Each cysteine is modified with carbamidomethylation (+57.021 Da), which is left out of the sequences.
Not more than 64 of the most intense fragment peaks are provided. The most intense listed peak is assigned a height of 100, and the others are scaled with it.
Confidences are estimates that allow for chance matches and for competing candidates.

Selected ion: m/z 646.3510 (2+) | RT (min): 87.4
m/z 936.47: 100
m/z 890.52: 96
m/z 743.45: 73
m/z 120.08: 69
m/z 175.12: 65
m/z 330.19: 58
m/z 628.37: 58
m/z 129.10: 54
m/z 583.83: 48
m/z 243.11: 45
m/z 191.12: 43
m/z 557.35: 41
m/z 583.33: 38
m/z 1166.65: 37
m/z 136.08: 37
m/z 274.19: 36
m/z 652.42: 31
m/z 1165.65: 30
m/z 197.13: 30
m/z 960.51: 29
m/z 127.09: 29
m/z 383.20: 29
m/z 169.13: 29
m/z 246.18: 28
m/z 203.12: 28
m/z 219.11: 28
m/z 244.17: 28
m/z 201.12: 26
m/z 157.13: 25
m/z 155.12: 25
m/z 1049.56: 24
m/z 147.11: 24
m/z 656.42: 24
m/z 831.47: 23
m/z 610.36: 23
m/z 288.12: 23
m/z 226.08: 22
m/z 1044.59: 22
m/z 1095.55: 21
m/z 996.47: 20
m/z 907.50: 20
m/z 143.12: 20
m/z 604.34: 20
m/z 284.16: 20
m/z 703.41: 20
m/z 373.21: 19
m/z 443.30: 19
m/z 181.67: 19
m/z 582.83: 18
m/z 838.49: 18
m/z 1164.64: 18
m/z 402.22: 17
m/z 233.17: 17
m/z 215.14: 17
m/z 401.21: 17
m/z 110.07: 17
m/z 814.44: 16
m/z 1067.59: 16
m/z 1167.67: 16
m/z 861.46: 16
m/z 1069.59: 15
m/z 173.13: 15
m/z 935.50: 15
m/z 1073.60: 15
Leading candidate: AFLEQVEQTVK (firm)
Mass error: +4.2 ppm | Matched intensity: 19% | Bond coverage: 7 of 10 | From protein: Conserved protein (Rv2510c, I6Y0X6) | Taxon: Mycobacterium tuberculosis | Observed mass: 1290.687 Da
Fragment assignments:
m/z 936.47: 100 = unknown
m/z 890.52: 96 = unknown
m/z 743.45: 73 = unknown
m/z 120.08: 69 = F immonium
m/z 175.12: 65 = unknown
m/z 330.19: 58 = unknown
m/z 628.37: 58 = unknown
m/z 129.10: 54 = y1-H2O
m/z 583.83: 48 = unknown
m/z 243.11: 45 = unknown
m/z 191.12: 43 = a2
m/z 557.35: 41 = unknown
m/z 583.33: 38 = unknown
m/z 1166.65: 37 = unknown
m/z 136.08: 37 = unknown
m/z 274.19: 36 = unknown
m/z 652.42: 31 = unknown
m/z 1165.65: 30 = unknown
m/z 197.13: 30 = unknown
m/z 960.51: 29 = y8
m/z 127.09: 29 = unknown
m/z 383.20: 29 = unknown
m/z 169.13: 29 = unknown
m/z 246.18: 28 = y2
m/z 203.12: 28 = unknown
m/z 219.11: 28 = b2
m/z 244.17: 28 = unknown
m/z 201.12: 26 = unknown
m/z 157.13: 25 = unknown
m/z 155.12: 25 = unknown
m/z 1049.56: 24 = unknown
m/z 147.11: 24 = y1
m/z 656.42: 24 = unknown
m/z 831.47: 23 = y7
m/z 610.36: 23 = unknown
m/z 288.12: 23 = unknown
m/z 226.08: 22 = unknown
m/z 1044.59: 22 = unknown
m/z 1095.55: 21 = unknown
m/z 996.47: 20 = unknown
m/z 907.50: 20 = unknown
m/z 143.12: 20 = unknown
m/z 604.34: 20 = y5
m/z 284.16: 20 = unknown
m/z 703.41: 20 = y6
m/z 373.21: 19 = unknown
m/z 443.30: 19 = unknown
m/z 181.67: 19 = unknown
m/z 582.83: 18 = unknown
m/z 838.49: 18 = unknown
m/z 1164.64: 18 = unknown
m/z 402.22: 17 = unknown
m/z 233.17: 17 = unknown
m/z 215.14: 17 = unknown
m/z 401.21: 17 = unknown
m/z 110.07: 17 = unknown
m/z 814.44: 16 = y7-NH3
m/z 1067.59: 16 = unknown
m/z 1167.67: 16 = unknown
m/z 861.46: 16 = unknown
m/z 1069.59: 15 = unknown
m/z 173.13: 15 = unknown
m/z 935.50: 15 = unknown
m/z 1073.60: 15 = y9

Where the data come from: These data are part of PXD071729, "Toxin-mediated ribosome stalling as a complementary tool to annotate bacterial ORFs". The sample under study is from Mycobacterium tuberculosis H37Rv. Cleavage enzyme: trypsin. Tandem mass spectra were obtained on Orbitrap Eclipse.